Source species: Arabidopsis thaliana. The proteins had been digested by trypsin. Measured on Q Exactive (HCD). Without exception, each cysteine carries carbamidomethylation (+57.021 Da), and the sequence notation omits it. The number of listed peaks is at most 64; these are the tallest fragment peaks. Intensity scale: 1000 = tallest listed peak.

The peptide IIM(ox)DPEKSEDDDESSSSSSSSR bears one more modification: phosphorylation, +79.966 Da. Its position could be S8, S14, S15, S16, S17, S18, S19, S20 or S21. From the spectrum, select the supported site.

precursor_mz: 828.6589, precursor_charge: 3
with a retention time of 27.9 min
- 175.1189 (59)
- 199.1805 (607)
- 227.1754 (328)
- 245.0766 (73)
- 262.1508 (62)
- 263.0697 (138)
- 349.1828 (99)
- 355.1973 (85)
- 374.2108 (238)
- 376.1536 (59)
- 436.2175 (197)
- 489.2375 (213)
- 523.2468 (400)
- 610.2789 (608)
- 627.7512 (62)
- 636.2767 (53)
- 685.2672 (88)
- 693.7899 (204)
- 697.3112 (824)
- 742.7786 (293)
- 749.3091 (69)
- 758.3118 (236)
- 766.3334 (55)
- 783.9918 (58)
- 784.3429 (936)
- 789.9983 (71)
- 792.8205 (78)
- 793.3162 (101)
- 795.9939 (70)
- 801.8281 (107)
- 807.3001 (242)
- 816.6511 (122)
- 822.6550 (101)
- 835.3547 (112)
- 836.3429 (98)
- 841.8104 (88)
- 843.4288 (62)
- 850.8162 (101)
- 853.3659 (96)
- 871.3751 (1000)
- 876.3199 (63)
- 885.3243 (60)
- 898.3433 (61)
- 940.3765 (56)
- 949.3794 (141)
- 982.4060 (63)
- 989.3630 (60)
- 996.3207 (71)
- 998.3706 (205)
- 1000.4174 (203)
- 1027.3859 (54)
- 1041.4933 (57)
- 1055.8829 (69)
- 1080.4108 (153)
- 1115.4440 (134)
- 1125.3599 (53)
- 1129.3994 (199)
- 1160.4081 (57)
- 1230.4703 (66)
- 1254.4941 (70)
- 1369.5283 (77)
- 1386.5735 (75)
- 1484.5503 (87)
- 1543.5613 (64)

Localization to S8 is in line with b12^2 at 742.7786, b13^2 at 807.3001 and y9 at 871.3751; localization to S14 is not. Fits S8, not S15: b12^2 at 742.7786, y8 at 784.3429 and y9 at 871.3751. S8 accounts for b12^2 at 742.7786, y8 at 784.3429 and y9 at 871.3751, which S16 cannot do. The peptide is IIM(ox)DPEKS(ph)EDDDESSSSSSSSR; the site is S8.

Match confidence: confident
Annotation:
175.12	y1
199.18	a2
227.18	b2
245.08	ED internal
262.15	y2
263.07	M(ox)D internal
349.18	y3
355.20	PEK internal
374.21	b3
376.15	IM(ox)D internal
436.22	y4
489.24	b4
523.25	y5
610.28	y6
627.75	b10^2
636.28	b11-H3PO4^2
685.27	b11^2
693.79	b12-H3PO4^2
697.31	y7
742.78	b12^2
758.31	b13-H3PO4^2
766.33	y8-H2O
784.34	y8
795.99	precursor-H3PO4^3
801.83	b14-H3PO4^2
807.30	b13^2
822.66	precursor-H2O^3
841.81	b14-H2O^2
843.43	b7
850.82	b14^2
853.37	y9-H2O
871.38	y9
876.32	y16-H2O^2
885.32	y16^2
949.38	y18-H3PO4^2
982.41	y10-H2O
989.36	y18-H2O^2
998.37	y18^2
1000.42	y10
1041.49	b9-H3PO4
1055.88	y19^2
1080.41	y20-H3PO4^2
1115.44	y11
1129.40	y20^2
1230.47	y12
1254.49	b10
1369.53	b11
1386.57	b12-H3PO4
1484.55	b12
1543.56	y15-H3PO4